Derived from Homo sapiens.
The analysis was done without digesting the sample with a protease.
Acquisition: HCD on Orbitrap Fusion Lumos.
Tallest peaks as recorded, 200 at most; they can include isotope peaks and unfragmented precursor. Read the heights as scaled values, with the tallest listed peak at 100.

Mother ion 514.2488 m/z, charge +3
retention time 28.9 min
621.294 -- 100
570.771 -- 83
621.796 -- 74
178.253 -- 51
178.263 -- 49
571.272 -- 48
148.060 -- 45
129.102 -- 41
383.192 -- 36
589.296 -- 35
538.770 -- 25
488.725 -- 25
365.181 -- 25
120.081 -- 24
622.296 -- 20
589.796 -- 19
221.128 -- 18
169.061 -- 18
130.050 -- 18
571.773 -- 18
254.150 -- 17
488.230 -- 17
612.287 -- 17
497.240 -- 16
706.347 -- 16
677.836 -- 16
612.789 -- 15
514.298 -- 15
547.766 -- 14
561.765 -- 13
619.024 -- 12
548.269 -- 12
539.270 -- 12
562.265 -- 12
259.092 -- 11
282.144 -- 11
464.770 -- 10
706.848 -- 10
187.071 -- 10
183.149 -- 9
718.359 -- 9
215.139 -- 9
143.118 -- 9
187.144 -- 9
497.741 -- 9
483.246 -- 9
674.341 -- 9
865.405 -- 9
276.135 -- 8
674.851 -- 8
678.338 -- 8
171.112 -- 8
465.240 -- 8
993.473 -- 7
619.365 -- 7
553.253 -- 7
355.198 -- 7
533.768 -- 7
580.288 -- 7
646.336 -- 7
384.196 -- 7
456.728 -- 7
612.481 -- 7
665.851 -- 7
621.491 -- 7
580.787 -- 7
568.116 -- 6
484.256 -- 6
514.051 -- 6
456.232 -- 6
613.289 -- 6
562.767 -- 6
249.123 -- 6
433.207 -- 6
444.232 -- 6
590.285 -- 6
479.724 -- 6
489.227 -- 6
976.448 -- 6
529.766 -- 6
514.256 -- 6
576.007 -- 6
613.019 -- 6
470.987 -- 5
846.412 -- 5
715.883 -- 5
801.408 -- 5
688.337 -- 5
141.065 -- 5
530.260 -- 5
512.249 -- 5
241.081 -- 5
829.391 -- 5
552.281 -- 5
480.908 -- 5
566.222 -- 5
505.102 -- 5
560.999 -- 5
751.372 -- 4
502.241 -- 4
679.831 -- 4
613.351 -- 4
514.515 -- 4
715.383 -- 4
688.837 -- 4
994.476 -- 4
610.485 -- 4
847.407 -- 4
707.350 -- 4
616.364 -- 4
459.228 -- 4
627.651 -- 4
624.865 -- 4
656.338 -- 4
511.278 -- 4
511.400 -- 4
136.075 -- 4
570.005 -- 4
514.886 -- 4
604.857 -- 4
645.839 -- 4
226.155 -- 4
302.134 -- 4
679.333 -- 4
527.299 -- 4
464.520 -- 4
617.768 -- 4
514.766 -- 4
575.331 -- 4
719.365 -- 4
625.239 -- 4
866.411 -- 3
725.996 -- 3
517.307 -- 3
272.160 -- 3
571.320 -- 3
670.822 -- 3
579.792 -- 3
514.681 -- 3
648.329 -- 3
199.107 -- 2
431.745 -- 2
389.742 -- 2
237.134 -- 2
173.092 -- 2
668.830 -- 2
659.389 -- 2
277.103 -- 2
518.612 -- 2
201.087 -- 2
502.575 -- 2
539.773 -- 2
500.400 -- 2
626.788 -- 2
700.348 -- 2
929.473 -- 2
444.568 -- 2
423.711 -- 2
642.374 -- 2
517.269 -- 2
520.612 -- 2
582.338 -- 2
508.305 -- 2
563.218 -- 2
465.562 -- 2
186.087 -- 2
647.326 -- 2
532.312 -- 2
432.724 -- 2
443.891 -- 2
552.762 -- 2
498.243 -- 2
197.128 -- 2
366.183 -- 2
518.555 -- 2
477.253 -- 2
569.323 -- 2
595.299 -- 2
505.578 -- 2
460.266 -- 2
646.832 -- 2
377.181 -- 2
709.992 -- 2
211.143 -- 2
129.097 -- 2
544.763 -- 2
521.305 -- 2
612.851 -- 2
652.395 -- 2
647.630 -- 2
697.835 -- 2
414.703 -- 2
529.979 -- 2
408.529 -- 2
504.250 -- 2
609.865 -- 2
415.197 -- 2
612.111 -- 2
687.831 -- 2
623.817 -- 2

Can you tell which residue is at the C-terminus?
That is glutamate (E).

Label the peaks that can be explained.
148.060 [y1]; 277.103 [y2]; 865.405 [y7]; 433.207 [y7++]; 993.473 [y8]; 497.240 [y8++]; 570.771 [y9++]; 621.294 [y10++]; 677.836 [y11++]; 706.347 [y12++]; 187.071 [b2]; 130.050 [y1-H2O]; 259.092 [y2-H2O]; 801.408 [y7-CH4SO]; 929.473 [y8-CH4SO]; 976.448 [y8-NH3]; 465.240 [y8-CH4SO++]; 488.230 [y8-H2O++]; 488.725 [y8-NH3++]; 538.770 [y9-CH4SO++]; 561.765 [y9-H2O++]; 589.296 [y10-CH4SO++]; 612.287 [y10-H2O++]; 645.839 [y11-CH4SO++]; 668.830 [y11-H2O++]; 697.835 [y12-NH3++]; 169.061 [b2-H2O]; 282.144 [b3-H2O]; 383.192 [b4-H2O]; 530.260 [b5-H2O]; 623.817 [b11-H2O++]; 688.337 [b12-H2O++]; 272.160 [a3]; 143.118 [internal GL-CO]; 171.112 [internal GL]; 173.092 [internal AE-CO]; 186.087 [internal NA]; 187.144 [internal LT-CO]; 197.128 [internal LT-H2O]; 201.087 [internal AE]; 215.139 [internal LT]; 221.128 [internal TF-CO]; 249.123 [internal TF]; 276.135 [internal FQ]; 377.181 [internal TFQ]; 120.081 [imm(F)]; 384.196 [b4-H2O M+1]; 489.227 [y8-NH3++ M+1]; 497.741 [y8++ M+1]; 498.243 [y8++ M+2]; 539.270 [y9-CH4SO++ M+1]; 539.773 [y9-CH4SO++ M+2]; 562.265 [y9-H2O++ M+1]; 562.767 [y9-H2O++ M+2]; 571.272 [y9++ M+1]; 571.773 [y9++ M+2]; 589.796 [y10-CH4SO++ M+1]; 612.789 [y10-H2O++ M+1]; 613.289 [y10-H2O++ M+2]; 621.796 [y10++ M+1]; 622.296 [y10++ M+2]; 678.338 [y11++ M+1]; 688.837 [b12-H2O++ M+1]; 706.848 [y12++ M+1]; 707.350 [y12++ M+2]; 866.411 [y7 M+1]; 994.476 [y8 M+1]

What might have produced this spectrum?
EGLTFQM(+15.99)KKNAEE (99%)